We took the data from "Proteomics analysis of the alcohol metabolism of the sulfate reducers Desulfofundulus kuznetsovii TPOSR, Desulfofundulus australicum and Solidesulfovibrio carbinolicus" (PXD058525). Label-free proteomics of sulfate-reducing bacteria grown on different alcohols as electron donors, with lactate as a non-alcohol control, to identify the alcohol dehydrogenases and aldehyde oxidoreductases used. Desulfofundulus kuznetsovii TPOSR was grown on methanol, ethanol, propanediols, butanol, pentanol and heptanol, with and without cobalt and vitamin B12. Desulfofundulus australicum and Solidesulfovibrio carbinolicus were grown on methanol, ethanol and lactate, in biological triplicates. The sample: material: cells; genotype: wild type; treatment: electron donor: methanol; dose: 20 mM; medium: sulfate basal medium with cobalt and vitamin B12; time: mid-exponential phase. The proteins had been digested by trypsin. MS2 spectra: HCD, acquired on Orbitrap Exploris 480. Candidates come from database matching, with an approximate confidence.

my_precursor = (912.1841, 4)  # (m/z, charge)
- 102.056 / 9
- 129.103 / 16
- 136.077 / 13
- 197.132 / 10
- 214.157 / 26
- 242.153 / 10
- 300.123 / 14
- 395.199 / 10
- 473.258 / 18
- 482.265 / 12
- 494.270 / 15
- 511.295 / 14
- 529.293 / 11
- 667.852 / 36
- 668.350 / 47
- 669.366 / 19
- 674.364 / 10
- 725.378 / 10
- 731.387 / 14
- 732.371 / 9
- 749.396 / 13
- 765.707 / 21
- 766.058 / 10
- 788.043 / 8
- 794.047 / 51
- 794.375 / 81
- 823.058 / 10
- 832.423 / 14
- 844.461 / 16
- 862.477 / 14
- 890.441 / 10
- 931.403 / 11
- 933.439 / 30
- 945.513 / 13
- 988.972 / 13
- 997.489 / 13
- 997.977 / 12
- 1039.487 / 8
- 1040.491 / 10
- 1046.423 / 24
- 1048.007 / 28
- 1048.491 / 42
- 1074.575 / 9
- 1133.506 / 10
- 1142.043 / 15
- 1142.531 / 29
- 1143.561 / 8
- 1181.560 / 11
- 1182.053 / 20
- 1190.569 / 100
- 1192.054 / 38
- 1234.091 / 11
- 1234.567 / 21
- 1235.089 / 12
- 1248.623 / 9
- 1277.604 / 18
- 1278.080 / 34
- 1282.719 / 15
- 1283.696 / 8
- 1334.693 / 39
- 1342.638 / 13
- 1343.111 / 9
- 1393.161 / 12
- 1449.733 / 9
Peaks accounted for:
y21^2 1190.57
y21^3+i 794.38
y21^3 794.05
y11^2+i 668.35
y11 1334.69
y11^2 667.85
y16^2 933.44
y18^2 1048.01
a2 214.16
y21-17^2 1182.05
y23^2 1277.60
b8-18 844.46
y1-18 129.10
y20^2 1142.04
b7-18 731.39
b5-18 511.30
b8 862.48
y14^2 832.42
b9-18 945.51
y17-17^2 988.97
y17^2 997.49
Imm-Y 136.08
b7 749.40
b5 529.29
y22^2 1234.09
y21-18^2 1181.56
y20-17^2 1133.51
y22^3 823.06
b6-18 674.36
y12^2 725.38
b2 242.15
Imm-E 102.06
y9 1074.58
b7-17 732.37
b12-18 1248.62
y12 1449.73
y18-17^2 1039.49
Proposed sequence: QITSVYGLTESSPGMTQSDVDDPYHYRVESVGK (very likely, 90%)
Mods: none
Calculated monoisotopic mass: 3644.6941 Da
Protein match: AMP-binding protein (C3Y92_09035, A0A4P6HJQ8)
Observed mass: 3644.707 Da
Order not shown by the fragments: Q1-I2, T3-V5, Y6-G7, T9-E10, G14-M15, S18-D19, V20-D21, P23-Y24, H25-K33